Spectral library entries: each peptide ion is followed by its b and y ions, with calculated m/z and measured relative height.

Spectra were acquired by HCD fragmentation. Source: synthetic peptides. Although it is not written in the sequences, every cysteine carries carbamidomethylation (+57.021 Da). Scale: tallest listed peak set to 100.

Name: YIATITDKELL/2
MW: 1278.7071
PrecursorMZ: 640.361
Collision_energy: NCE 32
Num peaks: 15
132.102 20 y1
245.186 7 y2
277.155 100 b2
348.192 22 b3
449.239 10 b4
502.324 15 y4
617.350 15 y5
718.398 44 y6
778.398 5 b7
831.482 22 y7
932.530 24 y8
1003.567 78 y9
1035.536 37 b9
1116.651 5 y10
1148.620 10 b10

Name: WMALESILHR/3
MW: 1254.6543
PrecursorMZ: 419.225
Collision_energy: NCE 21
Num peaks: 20
156.593 1 y2++
175.119 8 y1
213.135 8 y3++
269.677 5 y4++
312.178 21 y2
313.193 10 y5++
318.127 11 b2
377.714 8 y6++
389.164 4 b3
425.262 48 y3
434.256 21 y7++
469.775 100 y8++
502.248 1 b4
535.295 72 y9++
538.346 8 y4
625.378 26 y5
631.291 1 b5
718.323 4 b6
754.421 23 y6
867.505 5 y7

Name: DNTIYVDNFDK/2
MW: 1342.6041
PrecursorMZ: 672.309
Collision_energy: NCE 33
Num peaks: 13
147.113 11 y1
230.077 82 b2
262.140 19 y2
331.125 60 b3
409.208 19 y3
444.209 4 b4
450.709 1 y7++
523.251 32 y4
638.278 43 y5
737.346 37 y6
900.410 100 y7
1013.494 20 y8
1114.542 8 y9

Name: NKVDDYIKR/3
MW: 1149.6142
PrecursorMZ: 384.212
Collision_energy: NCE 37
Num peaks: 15
175.119 93 y1
208.653 4 y3++
243.145 8 b2
290.184 19 y4++
303.214 100 y2
342.214 5 b3
347.698 10 y5++
405.211 9 y6++
416.298 68 y3
454.745 2 y7++
572.267 4 b5
579.361 41 y4
694.388 24 y5
809.415 36 y6
908.484 5 y7

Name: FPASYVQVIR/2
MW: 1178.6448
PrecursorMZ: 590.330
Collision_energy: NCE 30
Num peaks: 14
175.119 8 y1
245.128 28 b2
288.203 3 y2
316.166 11 b3
387.271 6 y3
403.198 6 b4
515.330 19 y4
516.795 100 y9++
614.398 27 y5
777.462 23 y6
864.494 60 y7
935.531 63 y8
1005.540 10 b9
1032.584 12 y9

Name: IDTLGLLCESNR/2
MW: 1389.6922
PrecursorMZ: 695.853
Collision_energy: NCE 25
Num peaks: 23
175.119 3 y1
229.118 20 b2
289.162 5 y2
330.166 47 b3
376.194 11 y3
389.679 1 y6++
443.250 7 b4
474.732 3 y8++
500.271 19 b5
505.237 13 y4
531.274 8 y9++
581.798 17 y10++
613.356 20 b6
639.311 2 y11++
665.267 66 y5
726.440 8 b7
778.351 72 y6
886.470 1 b8
891.435 23 y7
948.457 100 y8
1061.541 14 y9
1162.589 10 y10
1277.615 7 y11

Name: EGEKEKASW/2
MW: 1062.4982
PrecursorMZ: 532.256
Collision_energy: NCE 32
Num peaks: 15
187.071 11 b2
205.097 100 y1
292.129 97 y2
374.703 18 y6++
430.211 43 b8++
439.224 17 y7++
467.735 61 y8++
491.261 23 y4
573.251 8 b5
620.304 34 y5
701.346 8 b6
748.399 33 y6
772.384 26 b7
859.416 35 b8
877.441 18 y7

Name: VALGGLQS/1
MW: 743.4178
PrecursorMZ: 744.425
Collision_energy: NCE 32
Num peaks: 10
171.113 55 b2
234.108 80 y2
284.197 12 b3
341.218 37 b4
347.193 14 y3
398.240 100 b5
461.235 16 y5
511.324 45 b6
574.320 32 y6
639.382 21 b7

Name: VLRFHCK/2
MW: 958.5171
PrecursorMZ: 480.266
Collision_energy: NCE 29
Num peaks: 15
147.113 21 y1
213.160 5 b2
307.143 62 y2
327.198 13 b5++
369.261 16 b3
374.190 4 y5++
407.213 27 b6++
430.732 13 y6++
444.202 7 y3
516.329 8 b4
591.271 7 y4
653.388 100 b5
747.372 13 y5
813.419 19 b6
860.456 11 y6

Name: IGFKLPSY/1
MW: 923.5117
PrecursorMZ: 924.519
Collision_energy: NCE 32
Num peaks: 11
171.113 3 b2
182.081 1 y1
269.113 3 y2
318.181 12 b3
366.166 20 y3
446.276 50 b4
479.250 10 y4
559.360 100 b5
607.345 4 y5
656.413 3 b6
743.445 2 b7

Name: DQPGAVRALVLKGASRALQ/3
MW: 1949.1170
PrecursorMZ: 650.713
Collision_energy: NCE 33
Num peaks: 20
147.076 10 y1
244.093 35 b2
260.160 2 y2
415.746 15 y8++
454.751 2 b9++
472.288 5 y9++
574.331 4 y5
645.368 10 y6
653.385 1 b13++
702.389 47 y7
741.467 3 y14++
776.986 2 y15++
805.497 11 y16++
830.484 12 y8
854.023 100 y17++
902.531 1 b18++
908.495 2 b9
943.568 4 y9
1007.563 4 b10
1120.647 4 b11

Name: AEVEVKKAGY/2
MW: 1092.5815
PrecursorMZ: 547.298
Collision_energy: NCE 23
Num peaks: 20
182.081 3 y1
201.087 28 b2
239.103 5 y2
300.155 13 b3
310.140 3 y3
397.724 7 y7++
428.250 3 b8++
429.198 12 b4
438.235 8 y4
447.258 100 y8++
456.761 6 b9++
511.779 13 y9++
528.266 7 b5
566.330 18 y5
665.398 18 y6
784.456 3 b7
794.441 21 y7
855.493 3 b8
893.509 15 y8
912.515 1 b9